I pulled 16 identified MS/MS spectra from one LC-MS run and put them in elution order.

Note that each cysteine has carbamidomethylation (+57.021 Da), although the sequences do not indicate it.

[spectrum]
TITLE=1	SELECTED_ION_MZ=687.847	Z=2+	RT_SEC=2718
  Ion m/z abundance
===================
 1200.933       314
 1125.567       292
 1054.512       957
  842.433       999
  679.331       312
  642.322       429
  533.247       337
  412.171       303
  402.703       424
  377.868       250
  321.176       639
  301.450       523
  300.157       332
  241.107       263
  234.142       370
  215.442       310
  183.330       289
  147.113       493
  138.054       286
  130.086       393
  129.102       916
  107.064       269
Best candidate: NLREEISPDSSK, probability 0.90
Share of listed intensity explained: 60%
Marked peaks:
- y1, 147.11
- y2, 234.14
- y3, 321.18
- y5, 533.25
- b5, 642.32
- b7, 842.43
- b9, 1054.51
- y1-H2O, 129.10
- y1-NH3, 130.09
- prec-NH3++, 679.33

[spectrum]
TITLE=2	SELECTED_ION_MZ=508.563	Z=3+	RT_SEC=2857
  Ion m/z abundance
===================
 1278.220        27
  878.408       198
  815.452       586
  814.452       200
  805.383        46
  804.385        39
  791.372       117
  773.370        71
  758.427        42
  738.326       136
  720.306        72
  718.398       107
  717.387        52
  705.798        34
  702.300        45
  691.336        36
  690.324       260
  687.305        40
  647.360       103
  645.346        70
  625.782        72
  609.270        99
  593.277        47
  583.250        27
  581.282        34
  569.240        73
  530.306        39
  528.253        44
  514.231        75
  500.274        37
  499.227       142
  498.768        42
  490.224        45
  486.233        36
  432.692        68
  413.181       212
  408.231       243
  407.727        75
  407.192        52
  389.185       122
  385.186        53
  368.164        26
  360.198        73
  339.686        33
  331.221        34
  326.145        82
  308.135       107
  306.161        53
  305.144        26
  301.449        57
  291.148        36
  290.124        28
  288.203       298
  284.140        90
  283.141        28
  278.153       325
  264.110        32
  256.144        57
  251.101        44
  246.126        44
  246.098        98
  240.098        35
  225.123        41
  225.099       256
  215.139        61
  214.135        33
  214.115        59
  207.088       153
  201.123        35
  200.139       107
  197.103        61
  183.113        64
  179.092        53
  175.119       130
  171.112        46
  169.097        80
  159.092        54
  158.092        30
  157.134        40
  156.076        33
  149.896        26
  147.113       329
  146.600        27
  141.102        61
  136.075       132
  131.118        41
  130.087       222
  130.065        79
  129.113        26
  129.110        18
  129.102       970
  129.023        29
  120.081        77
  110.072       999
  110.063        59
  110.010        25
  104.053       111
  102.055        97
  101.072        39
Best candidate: LCLSADSSEDDRR, probability 0.90
Share of listed intensity explained: 10%
Marked peaks:
- y1, 175.12
- y2, 331.22
- y5, 690.32
- y6++, 389.19
- y7++, 432.69
- y10++, 569.24
- y11++, 625.78
- y12++, 705.80
- y1-NH3, 158.09
- a2, 246.13
- immonium E, 102.06
- immonium R, 129.11

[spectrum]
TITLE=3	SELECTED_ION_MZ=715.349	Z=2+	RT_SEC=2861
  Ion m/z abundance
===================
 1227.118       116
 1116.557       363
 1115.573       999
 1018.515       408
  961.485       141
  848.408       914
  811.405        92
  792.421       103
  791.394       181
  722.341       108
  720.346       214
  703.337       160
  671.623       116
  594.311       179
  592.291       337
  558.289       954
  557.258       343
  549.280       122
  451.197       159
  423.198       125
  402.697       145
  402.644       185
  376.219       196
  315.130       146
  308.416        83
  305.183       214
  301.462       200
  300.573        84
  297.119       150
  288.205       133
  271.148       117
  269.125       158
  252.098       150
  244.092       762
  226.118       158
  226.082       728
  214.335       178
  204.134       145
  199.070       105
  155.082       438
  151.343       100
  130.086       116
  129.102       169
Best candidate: ENAPGLGAQSEATGK, probability 0.99
Share of listed intensity explained: 71%; Taxon: Sus scrofa
Marked peaks:
- y2, 204.13
- y3, 305.18
- y4, 376.22
- y6, 592.29
- y7, 720.35
- y8, 791.39
- y9, 848.41
- y10, 961.49
- y11, 1018.52
- y12, 1115.57
- y12++, 558.29
- b2, 244.09
- b3, 315.13
- y1-H2O, 129.10
- y1-NH3, 130.09
- y7-NH3, 703.34
- y12-H2O++, 549.28
- b2-H2O, 226.08
- b3-H2O, 297.12
- b5-H2O, 451.20
- int. PG, 155.08
- int. APG, 226.12

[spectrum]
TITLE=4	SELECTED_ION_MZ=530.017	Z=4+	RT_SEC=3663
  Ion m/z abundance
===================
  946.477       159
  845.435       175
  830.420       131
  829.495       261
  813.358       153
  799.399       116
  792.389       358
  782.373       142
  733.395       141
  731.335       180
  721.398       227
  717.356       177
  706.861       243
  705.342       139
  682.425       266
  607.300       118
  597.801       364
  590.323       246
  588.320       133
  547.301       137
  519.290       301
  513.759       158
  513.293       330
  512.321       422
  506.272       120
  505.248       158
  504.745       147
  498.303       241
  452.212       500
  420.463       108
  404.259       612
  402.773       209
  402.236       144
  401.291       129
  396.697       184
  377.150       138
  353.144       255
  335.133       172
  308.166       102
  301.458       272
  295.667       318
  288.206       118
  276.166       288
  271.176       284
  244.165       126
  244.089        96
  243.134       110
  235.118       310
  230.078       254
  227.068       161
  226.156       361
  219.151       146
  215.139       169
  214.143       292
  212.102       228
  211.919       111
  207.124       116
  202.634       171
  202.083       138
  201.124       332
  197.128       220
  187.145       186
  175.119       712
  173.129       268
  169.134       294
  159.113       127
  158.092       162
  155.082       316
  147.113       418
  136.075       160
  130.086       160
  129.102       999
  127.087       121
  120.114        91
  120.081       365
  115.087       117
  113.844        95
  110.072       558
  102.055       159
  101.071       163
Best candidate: (-17.03)-QDGPVPKPHSVSLSDADTRK, probability 0.90
Share of listed intensity explained: 33%
Marked peaks:
- y1, 147.11
- y3, 404.26
- y3++, 202.63
- y4, 519.29
- y5, 590.32
- y5++, 295.67
- y6, 705.34
- y7, 792.39
- y7++, 396.70
- b2, 227.07
- b10++, 513.76
- b14++, 706.86
- y1-H2O, 129.10
- y1-NH3, 130.09
- b10-H2O++, 504.75
- b10-NH3++, 505.25
- b12-H2O++, 597.80
- int. PKPHS, 547.30
- immonium Q, 101.07
- immonium H, 110.07

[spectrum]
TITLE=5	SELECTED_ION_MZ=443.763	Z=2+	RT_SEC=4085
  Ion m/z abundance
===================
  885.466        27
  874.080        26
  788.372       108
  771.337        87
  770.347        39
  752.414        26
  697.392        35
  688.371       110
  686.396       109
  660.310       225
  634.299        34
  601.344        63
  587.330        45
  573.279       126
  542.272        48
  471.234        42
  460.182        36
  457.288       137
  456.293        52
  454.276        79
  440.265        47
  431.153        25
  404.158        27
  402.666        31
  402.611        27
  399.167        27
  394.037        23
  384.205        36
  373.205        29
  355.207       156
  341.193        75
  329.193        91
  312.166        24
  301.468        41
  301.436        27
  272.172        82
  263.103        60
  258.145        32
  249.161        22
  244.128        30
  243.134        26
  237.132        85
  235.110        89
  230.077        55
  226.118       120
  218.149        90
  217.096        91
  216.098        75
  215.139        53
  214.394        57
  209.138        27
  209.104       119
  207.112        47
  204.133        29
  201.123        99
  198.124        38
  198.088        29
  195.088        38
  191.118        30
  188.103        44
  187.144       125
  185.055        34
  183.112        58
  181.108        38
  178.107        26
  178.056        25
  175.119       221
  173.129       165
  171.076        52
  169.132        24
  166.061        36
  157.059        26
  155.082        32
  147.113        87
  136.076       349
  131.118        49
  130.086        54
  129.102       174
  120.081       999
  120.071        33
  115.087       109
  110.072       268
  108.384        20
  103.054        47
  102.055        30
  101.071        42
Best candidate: TVVMPIAR, probability 0.90
Share of listed intensity explained: 11%; Taxon: Sus scrofa
Marked peaks:
- y1, 175.12
- y4, 456.29
- y5, 587.33
- y6, 686.40
- b2, 201.12
- b2-H2O, 183.11
- a2, 173.13

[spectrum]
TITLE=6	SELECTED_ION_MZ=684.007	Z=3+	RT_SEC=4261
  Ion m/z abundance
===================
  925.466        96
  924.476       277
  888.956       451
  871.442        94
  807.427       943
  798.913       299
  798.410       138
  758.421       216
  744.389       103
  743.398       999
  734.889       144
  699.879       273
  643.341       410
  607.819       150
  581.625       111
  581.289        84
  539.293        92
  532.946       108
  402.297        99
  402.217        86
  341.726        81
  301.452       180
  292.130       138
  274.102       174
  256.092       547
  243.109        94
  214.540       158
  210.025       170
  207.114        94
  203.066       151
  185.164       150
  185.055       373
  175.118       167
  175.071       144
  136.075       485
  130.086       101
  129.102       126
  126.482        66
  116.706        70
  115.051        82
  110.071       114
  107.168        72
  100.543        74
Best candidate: DSAYQSIAHYRPVSNVSR, probability 0.99
Share of listed intensity explained: 73%
Marked peaks:
- y1, 175.12
- y7, 758.42
- y9++, 539.29
- y10++, 607.82
- y11++, 643.34
- y12++, 699.88
- y13++, 743.40
- y14++, 807.43
- y15++, 888.96
- y16++, 924.48
- b2, 203.07
- b3, 274.10
- y13-NH3++, 734.89
- y14-NH3++, 798.91
- b2-H2O, 185.06
- b3-H2O, 256.09
- a2, 175.07
- int. YQ, 292.13
- immonium H, 110.07
- immonium Y, 136.08

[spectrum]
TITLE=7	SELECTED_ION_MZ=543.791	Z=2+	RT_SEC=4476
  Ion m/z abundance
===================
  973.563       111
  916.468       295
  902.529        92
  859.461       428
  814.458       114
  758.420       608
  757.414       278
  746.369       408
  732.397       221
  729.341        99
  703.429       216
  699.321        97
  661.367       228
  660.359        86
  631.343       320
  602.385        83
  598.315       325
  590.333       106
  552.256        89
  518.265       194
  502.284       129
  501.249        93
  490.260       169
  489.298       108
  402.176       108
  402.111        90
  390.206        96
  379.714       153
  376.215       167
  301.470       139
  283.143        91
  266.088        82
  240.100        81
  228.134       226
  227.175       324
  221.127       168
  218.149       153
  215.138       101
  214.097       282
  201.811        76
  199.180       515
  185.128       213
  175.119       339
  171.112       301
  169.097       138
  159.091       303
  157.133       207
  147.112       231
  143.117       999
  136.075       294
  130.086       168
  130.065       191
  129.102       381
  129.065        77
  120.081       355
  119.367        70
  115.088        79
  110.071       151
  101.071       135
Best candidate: GLGLDENGLAK, probability 0.99
Share of listed intensity explained: 33%; Taxon: Sus scrofa
Marked peaks:
- y1, 147.11
- y2, 218.15
- y6, 631.34
- y7, 746.37
- y8, 859.46
- y9, 916.47
- b2, 171.11
- b3, 228.13
- b7, 699.32
- y1-H2O, 129.10
- y1-NH3, 130.09
- y7-NH3, 729.34
- a2, 143.12

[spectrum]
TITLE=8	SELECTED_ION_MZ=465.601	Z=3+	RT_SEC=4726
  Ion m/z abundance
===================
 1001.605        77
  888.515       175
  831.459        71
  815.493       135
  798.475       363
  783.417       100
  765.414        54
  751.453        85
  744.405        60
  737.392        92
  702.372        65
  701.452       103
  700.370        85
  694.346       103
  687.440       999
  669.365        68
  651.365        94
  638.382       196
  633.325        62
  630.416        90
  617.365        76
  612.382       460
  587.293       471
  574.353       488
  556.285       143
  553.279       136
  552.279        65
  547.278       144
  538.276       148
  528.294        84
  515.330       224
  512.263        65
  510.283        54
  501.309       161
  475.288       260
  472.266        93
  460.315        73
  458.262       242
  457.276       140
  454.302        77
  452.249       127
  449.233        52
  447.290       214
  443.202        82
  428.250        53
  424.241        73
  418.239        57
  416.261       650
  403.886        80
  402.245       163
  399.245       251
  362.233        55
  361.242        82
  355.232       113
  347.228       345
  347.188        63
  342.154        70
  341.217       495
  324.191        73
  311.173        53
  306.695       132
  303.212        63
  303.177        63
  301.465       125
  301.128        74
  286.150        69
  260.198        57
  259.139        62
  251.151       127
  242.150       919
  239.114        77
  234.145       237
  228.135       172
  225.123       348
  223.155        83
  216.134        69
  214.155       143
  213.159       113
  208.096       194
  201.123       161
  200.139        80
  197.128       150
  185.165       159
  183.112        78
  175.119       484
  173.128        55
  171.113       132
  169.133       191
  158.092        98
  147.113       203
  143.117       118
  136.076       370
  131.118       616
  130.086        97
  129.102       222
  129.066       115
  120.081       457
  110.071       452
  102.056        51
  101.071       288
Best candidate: FGHTLINPVLQR, probability 0.99
Share of listed intensity explained: 27%
Marked peaks:
- y1, 175.12
- y2, 303.18
- y3, 416.26
- y4, 515.33
- y5, 612.38
- y5++, 306.70
- b3, 342.15
- b4, 443.20
- b5, 556.29
- b6, 669.37
- b7, 783.42
- y1-NH3, 158.09
- y2-NH3, 286.15
- b5-H2O, 538.28
- b6-H2O, 651.37
- b7-H2O, 765.41
- a5, 528.29
- int. NPV, 311.17
- int. LIN, 341.22
- immonium Q, 101.07
- immonium H, 110.07
- immonium F, 120.08

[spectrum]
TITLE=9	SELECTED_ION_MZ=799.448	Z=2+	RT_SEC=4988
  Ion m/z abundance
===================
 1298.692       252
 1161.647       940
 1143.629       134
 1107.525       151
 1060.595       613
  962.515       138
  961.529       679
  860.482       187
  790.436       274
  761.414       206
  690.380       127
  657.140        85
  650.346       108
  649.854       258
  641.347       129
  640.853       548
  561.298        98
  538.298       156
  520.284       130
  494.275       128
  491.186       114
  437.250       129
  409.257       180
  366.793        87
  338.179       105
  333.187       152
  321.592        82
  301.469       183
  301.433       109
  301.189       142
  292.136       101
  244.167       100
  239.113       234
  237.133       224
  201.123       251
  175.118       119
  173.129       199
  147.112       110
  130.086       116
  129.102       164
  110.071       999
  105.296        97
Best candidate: SLVHTVTVTVVEGTR, probability 0.99
Share of listed intensity explained: 78%
Marked peaks:
- y1, 175.12
- y3, 333.19
- y5, 561.30
- y7, 761.41
- y8, 860.48
- y9, 961.53
- y10, 1060.60
- y11, 1161.65
- y12, 1298.69
- y12++, 649.85
- b2, 201.12
- b4, 437.25
- b5, 538.30
- y11-H2O, 1143.63
- y12-H2O++, 640.85
- y12-NH3++, 641.35
- y13-H2O++, 690.38
- b5-H2O, 520.28
- a2, 173.13
- a4, 409.26
- prec-H2O++, 790.44
- int. VH, 237.13
- int. HT, 239.11
- int. VHT, 338.18
- immonium H, 110.07

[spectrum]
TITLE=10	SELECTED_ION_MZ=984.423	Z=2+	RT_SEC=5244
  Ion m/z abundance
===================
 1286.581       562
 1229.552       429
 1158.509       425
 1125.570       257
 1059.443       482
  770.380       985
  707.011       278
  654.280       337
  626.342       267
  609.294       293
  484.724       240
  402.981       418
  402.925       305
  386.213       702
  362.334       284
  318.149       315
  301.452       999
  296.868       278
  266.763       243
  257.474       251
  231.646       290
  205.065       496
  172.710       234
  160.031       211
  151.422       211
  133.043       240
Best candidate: GM(+15.99)LCGFGAVCEPSAEGPGR, probability 0.90
Share of listed intensity explained: 46%
Marked peaks:
- y4, 386.21
- y8, 770.38
- y10, 1059.44
- y11, 1158.51
- y12, 1229.55
- y13, 1286.58
- b2, 205.07
- b3, 318.15
- immonium C(cam), 133.04

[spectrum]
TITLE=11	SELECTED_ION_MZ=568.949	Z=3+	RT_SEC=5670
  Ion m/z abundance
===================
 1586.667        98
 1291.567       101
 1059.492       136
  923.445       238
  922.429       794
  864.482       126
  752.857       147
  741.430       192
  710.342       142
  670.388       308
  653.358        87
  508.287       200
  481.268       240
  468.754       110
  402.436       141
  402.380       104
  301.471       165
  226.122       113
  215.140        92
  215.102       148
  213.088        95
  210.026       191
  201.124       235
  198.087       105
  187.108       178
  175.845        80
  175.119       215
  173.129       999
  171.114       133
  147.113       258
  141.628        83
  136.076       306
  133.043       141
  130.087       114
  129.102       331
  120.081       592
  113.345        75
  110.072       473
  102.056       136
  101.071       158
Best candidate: SLFGIQHPDSDVSFR, probability 0.90
Share of listed intensity explained: 54%
Marked peaks:
- y1, 175.12
- y4, 508.29
- y6, 710.34
- y8, 922.43
- y9, 1059.49
- y13++, 752.86
- b2, 201.12
- a2, 173.13
- int. GI, 171.11
- int. VS, 187.11
- int. PD, 213.09
- int. DV, 215.10
- immonium Q, 101.07
- immonium H, 110.07
- immonium F, 120.08

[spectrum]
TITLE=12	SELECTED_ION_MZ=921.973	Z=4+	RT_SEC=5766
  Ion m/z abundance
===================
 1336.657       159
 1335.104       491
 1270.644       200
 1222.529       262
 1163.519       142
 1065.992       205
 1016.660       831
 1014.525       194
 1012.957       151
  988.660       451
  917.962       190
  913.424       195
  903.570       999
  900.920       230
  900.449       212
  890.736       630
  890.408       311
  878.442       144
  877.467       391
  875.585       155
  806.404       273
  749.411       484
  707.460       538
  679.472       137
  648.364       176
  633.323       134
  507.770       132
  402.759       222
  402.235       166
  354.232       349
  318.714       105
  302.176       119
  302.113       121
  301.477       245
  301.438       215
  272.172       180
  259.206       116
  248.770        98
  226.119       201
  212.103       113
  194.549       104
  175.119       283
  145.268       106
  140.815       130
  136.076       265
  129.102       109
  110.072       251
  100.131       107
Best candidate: RPGIIVAPVLPGAYQQSHSQGYGYMHQTSLSSVR, probability 0.90
Share of listed intensity explained: 68%
Marked peaks:
- y1, 175.12
- y6, 648.36
- y7, 749.41
- y8, 877.47
- y9, 1014.53
- y9++, 507.77
- y16++, 900.92
- y18++, 1012.96
- y24++, 1335.10
- y24+++, 890.41
- b6++, 318.71
- b7, 707.46
- b7++, 354.23
- b8++, 402.76
- b9, 903.57
- b10, 1016.66
- b24++, 1270.64
- y5-H2O++, 272.17
- a9, 875.59
- a10, 988.66
- int. PGA, 226.12
- immonium H, 110.07
- immonium Y, 136.08
- y24+++ isotope, 890.74

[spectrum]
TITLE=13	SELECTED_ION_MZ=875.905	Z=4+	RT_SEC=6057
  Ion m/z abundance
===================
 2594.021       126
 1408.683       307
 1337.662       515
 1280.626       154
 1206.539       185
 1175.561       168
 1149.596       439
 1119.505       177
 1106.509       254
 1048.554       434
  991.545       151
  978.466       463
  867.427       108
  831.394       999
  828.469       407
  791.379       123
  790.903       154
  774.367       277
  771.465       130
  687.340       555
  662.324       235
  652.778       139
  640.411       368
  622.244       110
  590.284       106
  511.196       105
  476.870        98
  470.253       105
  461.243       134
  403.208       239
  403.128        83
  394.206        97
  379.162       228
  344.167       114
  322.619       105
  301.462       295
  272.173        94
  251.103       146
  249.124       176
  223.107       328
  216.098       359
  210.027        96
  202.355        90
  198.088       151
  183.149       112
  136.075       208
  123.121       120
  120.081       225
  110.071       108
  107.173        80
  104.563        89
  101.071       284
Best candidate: SYQSSSPIPAAGSSYHSPDYALQQFGSPESQAR, probability 0.90
Share of listed intensity explained: 47%
Marked peaks:
- y4, 461.24
- y5, 590.28
- y6, 687.34
- y6++, 344.17
- y7, 774.37
- y8, 831.39
- y9, 978.47
- y10, 1106.51
- y14++, 791.38
- y22++, 1206.54
- b2, 251.10
- b3, 379.16
- b6-H2O, 622.24
- a2, 223.11
- int. AGS-H2O, 198.09
- int. AGS, 216.10
- immonium Q, 101.07
- immonium H, 110.07
- immonium F, 120.08
- immonium Y, 136.08

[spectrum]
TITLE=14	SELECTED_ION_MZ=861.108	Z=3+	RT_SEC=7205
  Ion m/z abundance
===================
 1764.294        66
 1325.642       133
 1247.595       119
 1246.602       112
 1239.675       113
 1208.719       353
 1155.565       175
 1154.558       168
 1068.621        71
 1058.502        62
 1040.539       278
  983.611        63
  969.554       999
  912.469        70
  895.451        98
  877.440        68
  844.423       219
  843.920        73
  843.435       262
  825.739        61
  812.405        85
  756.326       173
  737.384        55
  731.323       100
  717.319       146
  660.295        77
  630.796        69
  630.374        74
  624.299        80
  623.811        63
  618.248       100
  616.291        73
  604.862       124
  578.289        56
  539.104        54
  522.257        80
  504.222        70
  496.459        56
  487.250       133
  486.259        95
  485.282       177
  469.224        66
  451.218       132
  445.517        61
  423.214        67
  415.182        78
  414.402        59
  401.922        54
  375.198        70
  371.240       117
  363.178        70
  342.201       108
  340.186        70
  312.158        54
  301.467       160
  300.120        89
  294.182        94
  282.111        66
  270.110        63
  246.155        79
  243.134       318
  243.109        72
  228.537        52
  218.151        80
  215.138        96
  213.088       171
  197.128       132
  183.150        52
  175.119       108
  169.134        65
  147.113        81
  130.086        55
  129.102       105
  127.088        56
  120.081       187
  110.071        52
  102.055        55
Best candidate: EPLEAQNIPDSFGNVPLEMKPVR as its M+1 isotope, probability 0.90
Share of listed intensity explained: 33%
Marked peaks:
- y1, 175.12
- y3, 371.24
- y5, 630.37
- y8, 969.55
- y8++, 485.28
- y9, 1068.62
- y11, 1239.68
- y15++, 843.44
- b3, 340.19
- b4, 469.22
- b8, 895.45
- b4-H2O, 451.22
- b5-H2O, 522.26
- b8-H2O, 877.44
- a1, 102.06
- int. PDS, 300.12
- int. PDSFGN, 618.25
- immonium F, 120.08

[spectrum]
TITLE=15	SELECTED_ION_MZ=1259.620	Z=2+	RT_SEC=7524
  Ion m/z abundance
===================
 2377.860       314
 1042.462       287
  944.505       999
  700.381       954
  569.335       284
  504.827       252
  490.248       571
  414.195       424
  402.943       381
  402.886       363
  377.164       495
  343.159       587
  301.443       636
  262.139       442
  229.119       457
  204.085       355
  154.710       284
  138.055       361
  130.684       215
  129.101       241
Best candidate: DINAYNGEEPKETLPFPIIDDK, probability 0.90
Share of listed intensity explained: 58%
Marked peaks:
- y2, 262.14
- y3, 377.16
- y4, 490.25
- y6, 700.38
- y8, 944.51
- b2, 229.12
- b3, 343.16
- b4, 414.20
- y1-H2O, 129.10

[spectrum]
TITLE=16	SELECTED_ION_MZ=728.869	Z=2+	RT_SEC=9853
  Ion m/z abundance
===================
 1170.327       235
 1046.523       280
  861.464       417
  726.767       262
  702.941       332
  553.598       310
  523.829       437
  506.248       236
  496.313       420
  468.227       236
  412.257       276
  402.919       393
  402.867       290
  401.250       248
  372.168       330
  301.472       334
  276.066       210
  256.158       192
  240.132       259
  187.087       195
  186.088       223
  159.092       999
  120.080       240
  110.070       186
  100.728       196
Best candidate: (-17.03)-QLWGQLIEETEK, probability 0.90
Share of listed intensity explained: 36%
Marked peaks:
- y4, 506.25
- y7, 861.46
- y9, 1046.52
- b4, 468.23
- int. WGQ, 372.17
- int. GQLI, 412.26
- immonium W, 159.09

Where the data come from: Biological source: Sus scrofa domesticus. Proteins were cut into peptides with trypsin. For these measurements the instrument was Q Exactive HF and fragmentation was done by HCD.